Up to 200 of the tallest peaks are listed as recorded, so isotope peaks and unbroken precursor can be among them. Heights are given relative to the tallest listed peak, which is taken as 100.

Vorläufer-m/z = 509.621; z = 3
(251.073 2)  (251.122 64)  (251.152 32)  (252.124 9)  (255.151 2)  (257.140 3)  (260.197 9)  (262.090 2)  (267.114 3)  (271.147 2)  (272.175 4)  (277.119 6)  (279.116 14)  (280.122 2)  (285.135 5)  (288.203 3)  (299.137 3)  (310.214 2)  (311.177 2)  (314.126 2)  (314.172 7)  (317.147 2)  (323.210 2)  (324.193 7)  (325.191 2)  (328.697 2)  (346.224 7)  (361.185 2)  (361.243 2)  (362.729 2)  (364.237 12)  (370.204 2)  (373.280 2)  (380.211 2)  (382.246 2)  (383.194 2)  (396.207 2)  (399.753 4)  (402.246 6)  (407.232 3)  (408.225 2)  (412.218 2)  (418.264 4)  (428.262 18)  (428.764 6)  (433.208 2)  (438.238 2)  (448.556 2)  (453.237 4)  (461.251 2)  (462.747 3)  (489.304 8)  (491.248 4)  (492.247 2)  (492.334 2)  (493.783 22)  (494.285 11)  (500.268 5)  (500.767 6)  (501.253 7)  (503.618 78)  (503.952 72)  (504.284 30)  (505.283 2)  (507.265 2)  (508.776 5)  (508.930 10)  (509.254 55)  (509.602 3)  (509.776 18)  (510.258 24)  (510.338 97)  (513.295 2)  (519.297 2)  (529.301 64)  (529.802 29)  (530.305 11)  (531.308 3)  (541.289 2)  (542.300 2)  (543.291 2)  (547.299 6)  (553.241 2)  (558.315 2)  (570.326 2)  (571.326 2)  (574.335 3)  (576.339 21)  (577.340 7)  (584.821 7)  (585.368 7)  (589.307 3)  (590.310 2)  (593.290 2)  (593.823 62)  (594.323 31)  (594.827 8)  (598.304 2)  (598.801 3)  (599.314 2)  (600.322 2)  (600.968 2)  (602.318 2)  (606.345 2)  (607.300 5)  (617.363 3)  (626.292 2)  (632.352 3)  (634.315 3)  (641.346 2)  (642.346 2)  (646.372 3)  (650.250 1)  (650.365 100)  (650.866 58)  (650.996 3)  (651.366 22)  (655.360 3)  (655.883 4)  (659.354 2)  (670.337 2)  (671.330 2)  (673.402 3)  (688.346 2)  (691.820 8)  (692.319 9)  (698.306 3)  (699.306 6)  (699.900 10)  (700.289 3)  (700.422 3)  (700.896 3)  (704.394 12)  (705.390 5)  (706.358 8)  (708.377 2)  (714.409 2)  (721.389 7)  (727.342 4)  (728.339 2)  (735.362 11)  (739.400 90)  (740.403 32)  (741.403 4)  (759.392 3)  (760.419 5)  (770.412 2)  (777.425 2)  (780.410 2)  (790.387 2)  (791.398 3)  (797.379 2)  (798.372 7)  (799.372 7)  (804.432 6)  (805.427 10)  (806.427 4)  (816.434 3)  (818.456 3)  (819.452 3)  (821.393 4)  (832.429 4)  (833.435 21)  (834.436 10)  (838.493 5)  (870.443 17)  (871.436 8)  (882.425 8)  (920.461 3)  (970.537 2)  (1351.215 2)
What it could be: {"QVLEAMGGRPVTIR": 0.99}
Intensity explained: 41%
Protein match: Phosphoenolpyruvate-protein phosphotransferase (ptsI, Q1CY71)
Location: 329-342
Neutral mass: 1525.841 Da
Order not shown by the fragments: G8-R9, P10-T12, I13-R14
Peak identities: 650.365 y12++ | 503.618 precursor-H2O+++ | 503.952 precursor-H2O+++ 13C | 529.301 y10++ | 593.823 y11++ | 650.866 y12++ 13C | 594.323 y11++ 13C | 504.284 precursor-H2O+++ 13C2 | 529.802 y10++ 13C | 651.366 y12++ 13C2 | 493.783 y9++ | 428.262 y8++ | 530.305 y10++ 13C2 | 494.285 y9++ 13C | 699.900 y13++ | 594.827 y11++ 13C2 | 324.193 b3-NH3+ | 584.821 y11-H2O++ | 314.172 internal-LEA | 585.368 y5+ | 428.764 y8++ 13C | 838.493 y8-NH3+ | 399.753 y7++ | 453.237 b4-NH3+ | 288.203 y2+ | 323.210 b3-H2O+ | 362.729 y6-NH3++

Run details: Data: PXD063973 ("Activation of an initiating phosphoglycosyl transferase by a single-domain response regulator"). The analysed material came from Myxococcus xanthus DK 1622. Recorded for this sample: strain: DK1622 background; material: cells. The protease used was trypsin. Which instrument and fragmentation? Orbitrap Exploris 480 and HCD.